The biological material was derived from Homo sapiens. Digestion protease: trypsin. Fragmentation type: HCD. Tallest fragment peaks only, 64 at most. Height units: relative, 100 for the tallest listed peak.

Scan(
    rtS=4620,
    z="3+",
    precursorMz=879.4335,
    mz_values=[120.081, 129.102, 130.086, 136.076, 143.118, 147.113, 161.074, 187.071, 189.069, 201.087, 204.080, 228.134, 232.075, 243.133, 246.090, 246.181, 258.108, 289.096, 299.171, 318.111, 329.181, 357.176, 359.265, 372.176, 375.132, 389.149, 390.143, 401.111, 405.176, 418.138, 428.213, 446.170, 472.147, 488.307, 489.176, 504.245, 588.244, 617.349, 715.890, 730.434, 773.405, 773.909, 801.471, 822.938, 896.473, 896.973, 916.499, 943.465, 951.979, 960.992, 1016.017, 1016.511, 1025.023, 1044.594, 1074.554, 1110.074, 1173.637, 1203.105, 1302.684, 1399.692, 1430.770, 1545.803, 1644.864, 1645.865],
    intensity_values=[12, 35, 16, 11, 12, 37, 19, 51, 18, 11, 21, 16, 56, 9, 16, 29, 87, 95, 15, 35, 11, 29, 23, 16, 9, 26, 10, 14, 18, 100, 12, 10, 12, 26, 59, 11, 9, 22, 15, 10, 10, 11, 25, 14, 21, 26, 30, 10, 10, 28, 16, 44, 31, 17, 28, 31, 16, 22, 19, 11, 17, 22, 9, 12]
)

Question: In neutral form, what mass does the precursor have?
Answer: The value is 2635.279 Da, the product of (m/z − 1.00728) and 3.

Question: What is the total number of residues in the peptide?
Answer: Number of residues: 23.

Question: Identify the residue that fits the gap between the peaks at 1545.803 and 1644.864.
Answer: Spacing 99.061 -> valine (V), residue mass 99.068.

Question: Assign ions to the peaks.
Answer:
| m/z | ion |
|---|---|
| 147.113 | y1 +K |
| 246.181 | y2 +V |
| 359.265 | y3 +L |
| 488.307 | y4 +E |
| 617.349 | y5 +E |
| 730.434 | y6 +I |
| 801.471 | y7 +A |
| 916.499 | y8 +D |
| 1044.594 | y9 +K |
| 1173.637 | y10 +E |
| 1302.684 | y11 +E |
| 1430.770 | y12 +K |
| 715.890 | y12^2 |
| 1545.803 | y13 +D |
| 773.405 | y13^2 |
| 1644.864 | y14 +V |
| 822.938 | y14^2 |
| 896.473 | y15^2 +F |
| 960.992 | y16^2 +E |
| 1025.023 | y17^2 +Q |
| 1074.554 | y18^2 +V |
| 1110.074 | y19^2 +A |
| 1203.105 | y21^2 +GE |
| 232.075 | b2 +(+43.01)-GM |
| 289.096 | b3 +G |
| 418.138 | b4 +E |
| 489.176 | b5 +A |
| 588.244 | b6 +V |
| 129.102 | y1-H2O |
| 130.086 | y1-NH3 |
| 951.979 | y16-H2O^2 |
| 1016.017 | y17-H2O^2 |
| 1016.511 | y17-NH3^2 |
| 204.080 | a2 |
| 390.143 | a4 |
| 161.074 | MG-CO internal |
| 187.071 | GE internal |
| 189.069 | MG internal |
| 201.087 | EA internal |
| 228.134 | VQ internal |
| 243.133 | IE internal |
| 258.108 | QE internal |
| 299.171 | AVQ internal |
| 318.111 | MGE internal |
| 357.176 | VQE internal |
| 372.176 | IEE internal |
| 389.149 | MGEA internal |
| 405.176 | QEF internal |
| 428.213 | EAVQ internal |
| 504.245 | VQEF internal |
| 120.081 | imm. F |
| 773.909 | y13^2 isotope |
| 896.973 | y15^2 isotope |
| 1645.865 | y14 isotope |

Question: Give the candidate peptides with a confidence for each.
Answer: (+43.01)-GMGEAVQEFVDKEEKDAIEELVK
Confidence in the match: 0.99
Other possibilities: -

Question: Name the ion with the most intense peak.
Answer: m/z 418.138 is labelled b4, which refers to the first 4 residues (GMGE), charge 1+.

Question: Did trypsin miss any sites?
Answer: The peptide has 2, after K12 and K15.

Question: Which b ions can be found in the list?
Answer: b2, b3, b4, b5 and b6.